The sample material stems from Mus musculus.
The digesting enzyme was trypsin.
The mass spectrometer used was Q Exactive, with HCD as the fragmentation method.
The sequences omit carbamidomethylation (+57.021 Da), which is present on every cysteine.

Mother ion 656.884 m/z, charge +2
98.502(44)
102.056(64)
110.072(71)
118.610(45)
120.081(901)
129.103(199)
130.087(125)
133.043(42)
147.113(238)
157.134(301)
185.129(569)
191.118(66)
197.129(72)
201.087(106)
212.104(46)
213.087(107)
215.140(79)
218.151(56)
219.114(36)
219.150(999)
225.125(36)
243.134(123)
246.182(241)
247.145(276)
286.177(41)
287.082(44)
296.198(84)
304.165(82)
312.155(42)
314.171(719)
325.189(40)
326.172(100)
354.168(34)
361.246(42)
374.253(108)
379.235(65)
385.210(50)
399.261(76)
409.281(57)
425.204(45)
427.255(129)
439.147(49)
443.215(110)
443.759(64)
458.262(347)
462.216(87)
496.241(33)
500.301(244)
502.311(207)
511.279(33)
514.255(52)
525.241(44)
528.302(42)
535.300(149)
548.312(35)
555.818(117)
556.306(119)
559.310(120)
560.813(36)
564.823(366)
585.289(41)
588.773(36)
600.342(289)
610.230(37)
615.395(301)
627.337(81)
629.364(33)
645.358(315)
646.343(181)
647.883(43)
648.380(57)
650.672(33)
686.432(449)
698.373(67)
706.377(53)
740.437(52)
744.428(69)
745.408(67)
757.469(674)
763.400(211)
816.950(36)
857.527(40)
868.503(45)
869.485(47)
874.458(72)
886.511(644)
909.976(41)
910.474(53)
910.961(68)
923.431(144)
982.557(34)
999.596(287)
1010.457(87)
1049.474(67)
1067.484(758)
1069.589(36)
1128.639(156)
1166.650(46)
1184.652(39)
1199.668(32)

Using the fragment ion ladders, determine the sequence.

Since the precursor at m/z 656.884 has charge 2+, its neutral mass is 1311.753 Da.

y series, read from the C-terminus, beginning at water plus a proton (19.018):
y1 147.113: +128.095 = K
y2 218.151: +71.038 = A
y3 374.253: +156.102 = R
y4 502.311: +128.058 = Q
y5 615.395: +113.084 = L/I
y6 686.432: +71.037 = A
y7 757.469: +71.037 = A
y8 886.511: +129.042 = E
y9 999.596: +113.085 = L/I
y10 1128.639: +129.043 = E
y11 1199.668: +71.029 = A
Taking the last y ion from MH+ leaves 113.09 = L/I

Start at 1.007 (a proton) and follow the b series from the N-terminus:
b2 185.129: +184.122 = a gap that could be A + L/I
b3 314.171: +129.042 = E
b4 427.255: +113.084 = L/I
b6 627.337: +200.082 = a gap that could be A + E
b7 698.373: +71.036 = A
b(n) 1166.650: +468.277 = residues left unassigned
Spacing between the final b ion and MH+ minus water: 128.10 = K

The match is LAELEAALQRAK (calculated mass 1311.751 Da). Caveat: nothing in these steps tells L from I.

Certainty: almost certain
Peaks accounted for:
ion	m/z
y_1 +K	147.113
y_2 +A	218.151
y_3 +R	374.253
y_4 +Q	502.311
y_5 +L	615.395
y_6 +A	686.432
y_7 +A	757.469
y_7²⁺	379.235
y_8 +E	886.511
y_8²⁺	443.759
y_9 +L	999.596
y_9²⁺	500.301
y_10 +E	1128.639
y_10²⁺	564.823
y_11 +A	1199.668
y_11²⁺	600.342
b_2 +LA	185.129
b_3 +E	314.171
b_4 +L	427.255
b_6 +EA	627.337
b_7 +A	698.373
b_10²⁺ +LQR	548.312
b_11 +A	1166.650
y_1-H2O	129.103
y_1-NH3	130.087
y_7-NH3	740.437
y_8-H2O	868.503
y_8-NH3	869.485
y_10-H2O²⁺	555.818
a_2	157.134
a_3	286.177
a_4	399.261
prec-H2O²⁺	647.883
internal AE	201.087
internal EL-CO	215.140
internal EL-H2O	225.125
internal EL	243.134
internal LEAA	385.210
internal AELE	443.215
imm. E	102.056
prec-H2O²⁺+i	648.380
Likely interfering peptide: FVGSCGFTPDVK (2+), giving y_2 246.182, b_2 247.145, b_3 304.165, y_4 458.262, y_5 559.310, y_6 706.377, y_7 763.400, y_8 923.431, y_9 1010.457, y_10 1067.484